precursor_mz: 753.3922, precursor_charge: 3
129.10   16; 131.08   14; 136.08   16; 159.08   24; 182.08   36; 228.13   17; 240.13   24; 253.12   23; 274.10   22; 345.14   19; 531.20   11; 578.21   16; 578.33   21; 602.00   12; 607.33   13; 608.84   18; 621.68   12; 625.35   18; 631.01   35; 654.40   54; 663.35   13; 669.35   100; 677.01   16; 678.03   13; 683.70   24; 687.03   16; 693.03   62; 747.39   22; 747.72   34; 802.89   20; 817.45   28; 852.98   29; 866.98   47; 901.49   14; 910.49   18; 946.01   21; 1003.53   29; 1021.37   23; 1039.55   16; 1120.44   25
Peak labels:
y1 182.08
y2 253.12
y14^2+ 802.89
b6 654.40
b10^2+ 608.84
b14^2+ 817.45
b15^2+ 866.98
b16^2+ 910.49
b17^2+ 946.01
b18^2+ 1003.53
b16-H2O^2+ 901.49
p-H2O^3+ 747.39
p-NH3^3+ 747.72
internal DGT 274.10
internal SADA 345.14
imm Y 136.08
Top hit: ARVIVDKYRDGTKMVSADAY, 90%
Molecular formula: C98H160N28O31S
Precursor error: +1.0 ppm
Cleavages seen: 8 of 19
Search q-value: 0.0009
Protein's organism: Homo sapiens
Observed mass: 2257.155 Da

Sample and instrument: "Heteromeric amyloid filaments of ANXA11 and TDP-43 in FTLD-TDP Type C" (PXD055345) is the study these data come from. Organism: Homo sapiens. Recorded for this sample: material: prefrontal cortex, sarkosyl-insoluble filament extract; clinical group: FTLD-TDP type C; extract: sarkosyl-insoluble, chymotrypsin digest; fraction: 1. Enzymatic digestion was performed using chymotrypsin. Instrument: Q Exactive Plus; fragmentation: HCD.